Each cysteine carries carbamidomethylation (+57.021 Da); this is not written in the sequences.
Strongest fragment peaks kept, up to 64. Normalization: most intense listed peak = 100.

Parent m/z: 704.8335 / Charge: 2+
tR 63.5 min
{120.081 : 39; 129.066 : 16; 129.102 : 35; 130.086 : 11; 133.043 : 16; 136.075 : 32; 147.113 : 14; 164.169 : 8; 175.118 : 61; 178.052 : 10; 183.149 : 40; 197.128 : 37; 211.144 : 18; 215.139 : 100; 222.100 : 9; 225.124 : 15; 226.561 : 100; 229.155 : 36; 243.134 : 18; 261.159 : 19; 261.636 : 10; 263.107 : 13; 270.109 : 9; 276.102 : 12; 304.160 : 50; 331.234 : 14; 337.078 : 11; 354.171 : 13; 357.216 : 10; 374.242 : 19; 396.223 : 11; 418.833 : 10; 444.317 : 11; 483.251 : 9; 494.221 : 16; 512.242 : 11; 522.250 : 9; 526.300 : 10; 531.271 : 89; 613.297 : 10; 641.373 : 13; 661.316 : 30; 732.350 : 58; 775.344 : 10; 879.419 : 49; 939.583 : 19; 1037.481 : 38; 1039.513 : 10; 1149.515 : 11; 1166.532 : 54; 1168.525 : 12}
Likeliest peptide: EIEGTFAELDER
Probability correct: 99%
Other candidates: none found
PTMs: none
Molecular formula: C60H93N15O24
Theoretical neutral mass: 1407.6518 Da
Precursor mass error: +0.5 ppm
Bonds covered: 7 of 11
Protein's organism: Fervidobacterium changbaicum
Observed mass: 1407.652 Da
Cleavage: one end was not made by the enzyme
Stretches of unproven order: E1-I2, G4-T5, E8-D10
Labelled peaks: 120.081 immonium F, 175.118 y1, 215.139 a2, 225.124 b2-H2O, 243.134 b2, 304.160 y2, 354.171 b3-H2O, 661.316 y5, 732.350 y6, 879.419 y7, 1037.481 y9, 1149.515 y10-NH3, 1166.532 y10

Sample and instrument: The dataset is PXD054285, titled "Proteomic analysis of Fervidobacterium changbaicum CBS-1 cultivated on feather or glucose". Organism(s): Fervidobacterium changbaicum. Comparative shotgun proteomics of the thermophilic bacterium Fervidobacterium changbaicum CBS-1 grown anaerobically on chicken feather or glucose as sole carbon source. Cellular proteome and exoproteome were analysed to find enzymes involved in feather keratin degradation. The sample: strain: CBS-1; genome: CP026721. The digesting enzyme was trypsin. Instrument | Orbitrap Exploris 480.